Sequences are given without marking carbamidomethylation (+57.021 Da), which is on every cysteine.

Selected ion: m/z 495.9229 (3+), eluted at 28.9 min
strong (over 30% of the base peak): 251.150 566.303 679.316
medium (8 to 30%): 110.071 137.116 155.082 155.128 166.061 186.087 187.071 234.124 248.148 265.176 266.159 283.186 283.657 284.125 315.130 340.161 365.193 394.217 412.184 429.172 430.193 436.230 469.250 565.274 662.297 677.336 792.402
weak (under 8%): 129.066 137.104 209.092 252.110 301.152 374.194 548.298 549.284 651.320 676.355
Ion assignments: y1 +K[Label:13C(6)15N(2)] 155.128; y2 +Q 283.186; y4 +GE 469.250; y5 +P 566.303; y5 2+ 283.657; b2 +IH 251.150; b3 +N 365.193; b4 +A 436.230; b5 +E 565.274; b6 +N 679.316; b6 2+ 340.161; b7 +I 792.402; y1-H2O 137.116; y2-H2O 265.176; y2-NH3 266.159; y3-H2O 394.217; y6-H2O 676.355; y6-NH3 677.336; a6 651.320; int. PG 155.082; int. NA 186.087; int. GE 187.071; int. HN 252.110; int. PGE 284.125; int. NAE 315.130; int. QPGE 412.184; int. NAEN 429.172; Imm-H 110.071
Match: IHNAENIQPGEQK[Label:13C(6)15N(2)]
Confidence in the match: near certain, 99%
Other possibilities: n/a
Mods: a heavy SILAC label on K13 | Elemental formula: C56[13C]6H100N18[15N]2O22 | Theoretical neutral mass: 1484.7463 Da | Mass error: +0.4 ppm | Intensity explained: 86% | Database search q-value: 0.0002 | Source protein: Eukaryotic translation initiation factor 4 gamma 1 (EIF4G1, Q04637) | Location: 581-593 | Taxon: Homo sapiens | Measured neutral mass: 1484.747 Da | Order taken from the database: I1-H2, G10-E11

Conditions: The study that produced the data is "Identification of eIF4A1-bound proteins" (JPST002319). The sample was sourced from Homo sapiens. Conditions of this sample: strain: HEK293; material: cells; extract: streptavidin pulldown; silac mix: light naive cells vs heavy SBP-tagged eIF4A1-expressing cells. Digestion protease: trypsin. Spectra were acquired on Q Exactive.